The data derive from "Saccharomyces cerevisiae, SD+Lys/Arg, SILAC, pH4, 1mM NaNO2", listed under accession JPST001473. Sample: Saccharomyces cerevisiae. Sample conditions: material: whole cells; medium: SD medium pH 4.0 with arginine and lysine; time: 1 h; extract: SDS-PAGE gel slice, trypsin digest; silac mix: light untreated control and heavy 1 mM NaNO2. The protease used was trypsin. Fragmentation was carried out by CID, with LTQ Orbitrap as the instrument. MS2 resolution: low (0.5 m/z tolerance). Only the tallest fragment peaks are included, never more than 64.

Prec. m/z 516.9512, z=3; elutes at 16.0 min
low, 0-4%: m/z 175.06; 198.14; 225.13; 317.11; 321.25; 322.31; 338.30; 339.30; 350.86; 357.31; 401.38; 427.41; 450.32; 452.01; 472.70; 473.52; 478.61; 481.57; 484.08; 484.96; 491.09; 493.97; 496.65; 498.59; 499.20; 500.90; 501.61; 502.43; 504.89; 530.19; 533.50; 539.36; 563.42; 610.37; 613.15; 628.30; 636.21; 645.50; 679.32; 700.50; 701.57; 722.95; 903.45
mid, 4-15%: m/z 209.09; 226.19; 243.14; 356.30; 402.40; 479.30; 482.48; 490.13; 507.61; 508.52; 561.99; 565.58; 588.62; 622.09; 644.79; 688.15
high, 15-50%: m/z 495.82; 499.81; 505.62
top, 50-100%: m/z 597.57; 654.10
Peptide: NKIAGYTTHLM[Oxidation]KR 99%
Modified residues: oxidation on M11 | Theoretical neutral mass: 1547.8242 Da | Share of listed intensity explained: 52% | Bond coverage: 8 of 12 | Observed mass: 1547.832 Da | Residues whose order the peaks leave open: N1-K2, G5-T7, M11-K12
Assigned peaks:
y1: 175.06
y3: 450.32
y4: 563.42
y5: 700.50
y6^2: 401.38
y9^2: 561.99
y10^2: 597.57
y11^2: 654.10
b2: 243.14
b3: 356.30
b4: 427.41
b9^2: 493.97
b12^2: 688.15
b2-H2O: 225.13
b3-H2O: 338.30
b3 M+1: 357.31
y5 M+1: 701.57